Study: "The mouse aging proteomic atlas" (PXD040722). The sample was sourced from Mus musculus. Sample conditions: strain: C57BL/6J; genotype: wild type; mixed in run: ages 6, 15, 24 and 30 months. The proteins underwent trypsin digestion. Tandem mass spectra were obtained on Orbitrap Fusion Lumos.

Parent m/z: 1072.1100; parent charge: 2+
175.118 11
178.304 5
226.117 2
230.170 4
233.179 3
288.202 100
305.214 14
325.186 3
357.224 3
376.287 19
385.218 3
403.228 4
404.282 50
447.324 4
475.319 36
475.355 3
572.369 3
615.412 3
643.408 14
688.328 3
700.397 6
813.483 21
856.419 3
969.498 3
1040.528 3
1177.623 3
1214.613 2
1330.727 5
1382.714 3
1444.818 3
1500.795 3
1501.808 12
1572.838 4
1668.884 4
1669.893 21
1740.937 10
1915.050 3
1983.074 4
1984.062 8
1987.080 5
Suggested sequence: [+304.2071]-VAPAPAGVFTDIPISN[+0.9840]IR - very strong
PTMs: a TMTpro tag on the N-terminus and deamidation on N16; Elemental formula: C92[13C]7H160N22[15N]2O28; Share of listed intensity explained: 74%; Backbone bonds with an ion: 9 of 17; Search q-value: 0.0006; Source protein: Dihydrolipoyllysine-residue acetyltransferase component of pyruvate dehydrogenase complex, mitochondrial (Dlat, Q8BMF4); Protein positions: 407-424; Species: Mus musculus; Observed mass: 2142.205 Da; Order not shown by the fragments: P5-D11, P13-S15
Fragment ions: 175.118: y1 | 288.202: y2 | 403.228: y3 | 700.397: y6 | 813.483: y7 | 1500.795: y14 | 1668.884: y16 | 404.282: b1 | 475.319: b2 | 572.369: b3 | 643.408: b4 | 1330.727: b11 | 385.218: y3-18 | 376.287: a1 | 447.324: a2 | 615.412: a4 | 226.117: int(PAG) | 325.186: int(PAGV) | 305.214: cleaved tag